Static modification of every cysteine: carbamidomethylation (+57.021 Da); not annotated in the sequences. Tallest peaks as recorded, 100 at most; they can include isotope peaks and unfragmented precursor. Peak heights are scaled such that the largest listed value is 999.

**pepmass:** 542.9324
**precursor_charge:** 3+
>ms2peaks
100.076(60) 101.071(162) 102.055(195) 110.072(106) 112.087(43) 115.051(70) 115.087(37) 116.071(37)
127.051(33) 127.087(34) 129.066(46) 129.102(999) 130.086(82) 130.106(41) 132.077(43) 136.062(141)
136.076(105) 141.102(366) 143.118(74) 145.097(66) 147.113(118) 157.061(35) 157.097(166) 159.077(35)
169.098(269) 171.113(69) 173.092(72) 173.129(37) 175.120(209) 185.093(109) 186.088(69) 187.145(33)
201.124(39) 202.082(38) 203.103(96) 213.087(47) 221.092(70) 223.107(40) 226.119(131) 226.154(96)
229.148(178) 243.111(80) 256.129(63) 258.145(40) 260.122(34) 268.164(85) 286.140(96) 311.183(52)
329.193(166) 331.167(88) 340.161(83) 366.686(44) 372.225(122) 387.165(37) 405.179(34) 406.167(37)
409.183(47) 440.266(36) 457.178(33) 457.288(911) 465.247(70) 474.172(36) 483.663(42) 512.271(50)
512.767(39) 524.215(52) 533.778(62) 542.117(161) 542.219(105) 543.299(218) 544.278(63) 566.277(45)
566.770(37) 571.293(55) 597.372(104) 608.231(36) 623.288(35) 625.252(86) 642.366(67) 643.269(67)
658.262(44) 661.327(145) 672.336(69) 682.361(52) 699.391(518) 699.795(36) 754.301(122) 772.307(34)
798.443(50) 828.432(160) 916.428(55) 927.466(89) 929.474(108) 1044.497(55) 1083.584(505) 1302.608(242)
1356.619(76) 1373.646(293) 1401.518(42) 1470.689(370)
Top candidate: GVPAGNSDTEGGQPGRK
Reliability: 99%
Modified residues: none
Formula: C65H107N23O26
Bonds covered: 12 of 16
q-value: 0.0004
Species: Homo sapiens
Residues whose order the peaks leave open: G1-V2, G12-Q13, P14-R16
Labelled peaks:
* 101.071 = Q immonium
* 102.055 = E immonium
* 112.087 = R-NH3 immonium
* 115.051 = int GG
* 129.066 = int AG
* 129.102 = a2
* 130.086 = y1-NH3
* 130.106 = a2 13C
* 141.102 = int PA-CO
* 147.113 = y1
* 157.097 = b2
* 169.098 = int PA
* 186.088 = int GQ
* 202.082 = int NS
* 226.119 = int QP
* 226.154 = a3
* 229.148 = y4^2+
* 243.111 = int AGN
* 268.164 = int VPA
* 311.183 = int PGR
* 340.161 = int PAGN
* 440.266 = y4-NH3
* 457.288 = y4
* 465.247 = y9^2+
* 542.219 = int PAGNSD
* 566.277 = y11^2+
* 623.288 = y12^2+
* 642.366 = y6
* 682.361 = y7-NH3
* 699.391 = y7
* 828.432 = y8
* 929.474 = y9
* 1044.497 = y10
* 1302.608 = y13
* 1356.619 = y14-NH3
* 1373.646 = y14
* 1470.689 = y15

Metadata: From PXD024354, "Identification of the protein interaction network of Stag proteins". The analysed material came from Homo sapiens. The study maps chromatin-bound STAG1 (SA1) interaction partners in HCT116 cells with and without acute auxin-induced RAD21 (cohesin) degradation. SA1 immunoprecipitations from untreated, auxin-treated, control siRNA and SA1 siRNA cells, plus IgG mock pulldowns, were compared by label-free quantification in three biological replicates. Sample conditions: strain: HCT116 RAD21-mAID-mClover OsTIR1; material: chromatin-bound protein immunoprecipitate. Enzymatic digestion was performed using trypsin. MS instrument: Q Exactive. Multiply charged fragments may be listed at their singly charged m/z, since the data were charge-deconvoluted.